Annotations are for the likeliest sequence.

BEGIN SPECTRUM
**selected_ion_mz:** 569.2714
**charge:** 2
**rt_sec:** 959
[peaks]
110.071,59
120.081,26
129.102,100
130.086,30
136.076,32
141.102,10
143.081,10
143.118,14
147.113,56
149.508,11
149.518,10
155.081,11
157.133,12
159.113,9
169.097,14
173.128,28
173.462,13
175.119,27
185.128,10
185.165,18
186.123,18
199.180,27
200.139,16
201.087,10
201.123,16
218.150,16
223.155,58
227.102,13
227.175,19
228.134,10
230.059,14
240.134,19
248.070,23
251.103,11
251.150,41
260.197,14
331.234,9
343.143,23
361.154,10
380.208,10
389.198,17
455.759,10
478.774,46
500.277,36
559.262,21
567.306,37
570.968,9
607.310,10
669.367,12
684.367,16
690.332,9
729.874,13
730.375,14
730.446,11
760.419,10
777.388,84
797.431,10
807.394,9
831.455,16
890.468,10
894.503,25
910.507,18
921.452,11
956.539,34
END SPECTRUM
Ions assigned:
* 120.081 = imm. F
* 175.119 = y1
* 230.059 = b2-H2O
* 248.070 = b2
* 343.143 = b3-H2O
* 361.154 = b3
* 389.198 = y6^2
* 777.388 = y6
* 890.468 = y7
Best hit: C(cam)SLPFDKDR, 80% or something else, 20%
Neutral mass: 1136.528 Da

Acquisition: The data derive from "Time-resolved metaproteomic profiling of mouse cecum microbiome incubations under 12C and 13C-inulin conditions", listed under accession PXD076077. Proteins were digested with trypsin. The instrument in this experiment was Orbitrap Fusion; ions were fragmented by HCD.